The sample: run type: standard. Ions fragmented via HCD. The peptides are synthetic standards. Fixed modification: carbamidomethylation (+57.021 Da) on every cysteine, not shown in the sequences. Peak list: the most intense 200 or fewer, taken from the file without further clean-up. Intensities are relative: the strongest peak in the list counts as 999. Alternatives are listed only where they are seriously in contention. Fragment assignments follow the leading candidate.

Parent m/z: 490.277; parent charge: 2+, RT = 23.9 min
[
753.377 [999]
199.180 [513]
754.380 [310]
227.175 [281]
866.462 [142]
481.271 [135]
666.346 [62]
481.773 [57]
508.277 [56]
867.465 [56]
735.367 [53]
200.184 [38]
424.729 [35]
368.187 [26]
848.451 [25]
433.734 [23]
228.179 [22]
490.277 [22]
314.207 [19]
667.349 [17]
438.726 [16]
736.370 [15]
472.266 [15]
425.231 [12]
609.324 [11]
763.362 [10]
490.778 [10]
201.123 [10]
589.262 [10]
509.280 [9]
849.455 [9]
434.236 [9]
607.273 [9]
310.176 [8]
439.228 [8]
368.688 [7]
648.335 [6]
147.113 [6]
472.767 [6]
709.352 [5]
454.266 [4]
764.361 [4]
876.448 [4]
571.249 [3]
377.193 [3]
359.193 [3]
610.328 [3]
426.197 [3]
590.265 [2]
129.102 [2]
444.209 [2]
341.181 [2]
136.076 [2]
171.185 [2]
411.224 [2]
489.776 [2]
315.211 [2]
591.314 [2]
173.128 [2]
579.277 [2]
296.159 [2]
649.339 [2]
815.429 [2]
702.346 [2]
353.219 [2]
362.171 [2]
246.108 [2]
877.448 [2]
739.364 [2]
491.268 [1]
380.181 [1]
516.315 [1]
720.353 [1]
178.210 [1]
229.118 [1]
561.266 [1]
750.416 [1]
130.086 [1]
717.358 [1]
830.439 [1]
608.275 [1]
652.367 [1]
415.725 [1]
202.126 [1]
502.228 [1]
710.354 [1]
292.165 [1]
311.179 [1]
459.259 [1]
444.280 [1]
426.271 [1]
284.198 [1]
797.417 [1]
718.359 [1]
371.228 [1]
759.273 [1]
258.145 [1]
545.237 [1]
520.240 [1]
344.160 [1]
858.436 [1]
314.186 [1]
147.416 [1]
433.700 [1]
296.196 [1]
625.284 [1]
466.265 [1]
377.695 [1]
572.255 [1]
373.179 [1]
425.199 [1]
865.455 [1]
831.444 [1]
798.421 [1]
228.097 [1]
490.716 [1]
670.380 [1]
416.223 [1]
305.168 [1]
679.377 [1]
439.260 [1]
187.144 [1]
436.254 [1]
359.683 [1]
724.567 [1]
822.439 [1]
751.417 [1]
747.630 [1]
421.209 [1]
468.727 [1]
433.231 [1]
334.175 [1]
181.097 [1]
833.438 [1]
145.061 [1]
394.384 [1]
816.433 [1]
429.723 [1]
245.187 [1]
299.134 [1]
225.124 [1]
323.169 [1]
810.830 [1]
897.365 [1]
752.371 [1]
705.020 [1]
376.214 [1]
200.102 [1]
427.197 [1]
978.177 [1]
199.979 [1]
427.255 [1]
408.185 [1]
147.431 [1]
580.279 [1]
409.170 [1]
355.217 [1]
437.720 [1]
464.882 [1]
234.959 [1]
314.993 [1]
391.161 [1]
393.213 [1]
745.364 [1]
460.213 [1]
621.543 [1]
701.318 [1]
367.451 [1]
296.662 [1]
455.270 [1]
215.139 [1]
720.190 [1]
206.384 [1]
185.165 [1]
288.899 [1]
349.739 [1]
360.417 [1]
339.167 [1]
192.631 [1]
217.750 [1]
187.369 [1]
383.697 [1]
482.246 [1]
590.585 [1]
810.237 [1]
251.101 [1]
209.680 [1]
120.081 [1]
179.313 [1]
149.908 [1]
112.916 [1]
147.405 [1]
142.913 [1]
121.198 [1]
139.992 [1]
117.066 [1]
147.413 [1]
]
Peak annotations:
mz,ion
117.07,internal SG-CO
129.10,y1-H2O
130.09,y1-NH3
136.08,imm. Y
145.06,internal SG
147.11,y1
173.13,internal LS-CO
199.18,a2
200.18,a2 13C
201.12,internal LS
202.13,internal LS 13C
227.18,b2
228.10,internal SGT-H2O
228.18,b2 13C
246.11,internal SGT
258.15,internal LSG
292.17,y2-H2O
296.16,y5-H2O++
296.20,b3-H2O
296.66,y5-H2O++ 13C
305.17,y5++
310.18,y2
311.18,y2 13C
314.21,b3
315.21,b3 13C
344.16,internal PTY-H2O
353.22,b4-H2O
359.19,internal LSGT
362.17,internal PTY
368.19,y7-H2O++
368.69,y7-H2O++ 13C
371.23,b4
377.19,y7++
377.70,y7++ 13C
393.21,y3-H2O
411.22,y3
424.73,y8-H2O++
425.23,y8-H2O++ 13C
433.73,y8++
434.24,y8++ 13C
454.27,b5-H2O
455.27,b5-H2O 13C
481.27,p-H2O++
481.77,p-H2O++ 13C
490.28,p++
490.78,p++ 13C
508.28,y4
509.28,y4 13C
591.31,y5-H2O
609.32,y5
610.33,y5 13C
648.34,y6-H2O
649.34,y6-H2O 13C
652.37,b7-H2O
666.35,y6
667.35,y6 13C
670.38,b7
735.37,y7-H2O
736.37,y7-H2O 13C
753.38,y7
754.38,y7 13C
815.43,b8-H2O
816.43,b8-H2O 13C
833.44,b8
848.45,y8-H2O
849.46,y8-H2O 13C
866.46,y8
867.47,y8 13C
Best match: ILSGTPTYK
Probability: 0.99
Mods: none
Elemental formula: C45H74N10O14
Monoisotopic mass: 978.5386 Da
Matched intensity: 95%
Neutral mass: 978.539 Da